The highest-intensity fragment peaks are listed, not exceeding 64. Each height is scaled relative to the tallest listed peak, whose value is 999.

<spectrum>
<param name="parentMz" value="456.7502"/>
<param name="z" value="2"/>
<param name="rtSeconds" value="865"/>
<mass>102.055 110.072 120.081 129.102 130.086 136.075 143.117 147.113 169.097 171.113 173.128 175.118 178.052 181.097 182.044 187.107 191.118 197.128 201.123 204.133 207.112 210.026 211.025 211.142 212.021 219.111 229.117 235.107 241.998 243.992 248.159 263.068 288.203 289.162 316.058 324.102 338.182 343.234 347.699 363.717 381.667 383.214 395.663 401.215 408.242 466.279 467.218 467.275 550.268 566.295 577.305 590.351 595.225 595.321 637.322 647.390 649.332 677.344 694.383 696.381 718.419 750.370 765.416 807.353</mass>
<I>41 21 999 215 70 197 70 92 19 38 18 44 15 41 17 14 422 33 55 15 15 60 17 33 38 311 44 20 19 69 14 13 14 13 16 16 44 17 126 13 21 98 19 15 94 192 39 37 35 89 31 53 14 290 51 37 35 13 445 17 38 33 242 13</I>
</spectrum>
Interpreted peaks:
y1	147.11
y3	466.28
y4	595.32
y5	694.38
y5^2	347.70
y6	765.42
y6^2	383.21
b2	219.11
y1-H2O	129.10
y1-NH3	130.09
y4-H2O	577.31
y4-H2O^2	289.16
a2	191.12
internal AV-CO	143.12
internal AV	171.11
internal VE-CO	201.12
internal VE	229.12
imm. E	102.06
imm. F	120.08
imm. Y	136.08
Peptide: FAVEYRK
Confidence: 0.98
Mods: none | Molecular formula: C43H65N11O11 | Mass error: -0.7 ppm | Intensity explained: 75% | Bond coverage: 5 of 6 | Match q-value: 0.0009 | Protein's organism: Bacillus subtilis | Observed mass: 911.486 Da | Residues whose order the peaks leave open: Y5-R6

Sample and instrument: The specimen is from Bacillus subtilis. Recorded for this sample: strain: NCIB3610. Cleaved with trypsin. Spectra from Q Exactive.